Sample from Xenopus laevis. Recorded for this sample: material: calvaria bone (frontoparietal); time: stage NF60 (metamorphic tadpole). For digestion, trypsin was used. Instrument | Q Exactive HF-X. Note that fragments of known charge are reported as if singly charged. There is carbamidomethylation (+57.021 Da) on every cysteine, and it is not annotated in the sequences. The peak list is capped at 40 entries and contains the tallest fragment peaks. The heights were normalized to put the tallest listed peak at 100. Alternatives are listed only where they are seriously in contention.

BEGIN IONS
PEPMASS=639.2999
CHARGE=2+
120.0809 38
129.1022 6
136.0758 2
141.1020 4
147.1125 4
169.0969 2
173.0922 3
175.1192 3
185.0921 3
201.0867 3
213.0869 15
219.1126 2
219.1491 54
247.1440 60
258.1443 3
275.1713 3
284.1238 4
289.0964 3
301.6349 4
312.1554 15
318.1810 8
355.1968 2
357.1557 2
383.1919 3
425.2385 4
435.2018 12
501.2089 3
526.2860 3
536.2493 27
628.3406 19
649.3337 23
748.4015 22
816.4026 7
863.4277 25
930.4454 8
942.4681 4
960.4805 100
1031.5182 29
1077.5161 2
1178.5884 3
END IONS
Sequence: EAFNGMPNLER
Confidence: confident, 99%
PTMs: none
Chemical formula: C54H84N16O18S
Precursor mass error: -1.4 ppm
Bonds covered: 5 of 10
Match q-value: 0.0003
Assigned peaks:
| m/z | ion |
|---|---|
| 120.08 | immonium F |
| 628.34 | y5 |
| 930.45 | y8 |
| 816.40 | y7 |
| 201.09 | b2 |
| 173.09 | a2 |
| 501.21 | b5-H2O |
| 175.12 | y1 |
| 1077.52 | y9 |